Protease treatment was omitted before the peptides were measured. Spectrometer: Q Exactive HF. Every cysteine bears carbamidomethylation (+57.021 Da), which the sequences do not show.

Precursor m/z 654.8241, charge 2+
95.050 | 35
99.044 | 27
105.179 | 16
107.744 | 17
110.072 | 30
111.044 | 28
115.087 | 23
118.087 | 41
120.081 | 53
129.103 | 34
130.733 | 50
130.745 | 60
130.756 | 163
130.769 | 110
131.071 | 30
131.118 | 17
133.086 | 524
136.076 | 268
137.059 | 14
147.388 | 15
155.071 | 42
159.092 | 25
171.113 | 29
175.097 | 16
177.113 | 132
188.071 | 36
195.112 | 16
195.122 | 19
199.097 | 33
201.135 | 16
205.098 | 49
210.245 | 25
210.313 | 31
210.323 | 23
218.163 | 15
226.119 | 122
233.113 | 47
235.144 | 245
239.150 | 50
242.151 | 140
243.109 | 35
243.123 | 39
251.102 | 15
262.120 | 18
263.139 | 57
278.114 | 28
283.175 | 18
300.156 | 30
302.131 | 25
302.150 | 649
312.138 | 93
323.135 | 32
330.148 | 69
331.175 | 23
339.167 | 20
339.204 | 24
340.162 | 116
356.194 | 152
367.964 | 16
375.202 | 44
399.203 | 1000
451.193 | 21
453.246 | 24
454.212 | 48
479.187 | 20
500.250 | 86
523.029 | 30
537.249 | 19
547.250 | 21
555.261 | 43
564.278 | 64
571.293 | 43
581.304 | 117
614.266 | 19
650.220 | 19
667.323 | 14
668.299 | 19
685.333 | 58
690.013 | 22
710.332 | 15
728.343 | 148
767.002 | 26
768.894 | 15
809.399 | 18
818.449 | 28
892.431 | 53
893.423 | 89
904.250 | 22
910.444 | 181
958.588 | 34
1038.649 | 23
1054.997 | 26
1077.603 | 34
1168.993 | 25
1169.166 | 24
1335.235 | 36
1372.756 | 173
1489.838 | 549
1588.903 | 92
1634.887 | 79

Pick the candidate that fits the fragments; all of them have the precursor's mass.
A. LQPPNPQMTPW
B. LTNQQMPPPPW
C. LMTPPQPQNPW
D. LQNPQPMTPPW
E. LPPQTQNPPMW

D: LQNPQPMTPPW.

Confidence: 0.99
Labelled peaks: 159.09 immonium W, 205.10 y1, 242.15 b2, 302.15 y2, 312.14 internal-PMT-H2O, 330.15 internal-PMT, 339.17 b3-NH3, 340.16 internal-QNP, 356.19 b3, 399.20 y3, 453.25 b4, 454.21 internal-PQPM, 500.25 y4, 555.26 internal-PQPMT, 564.28 b5-NH3, 581.30 b5, 710.33 y6-H2O, 728.34 y6, 809.40 b7, 892.43 b8-H2O, 893.42 b8-NH3, 910.44 b8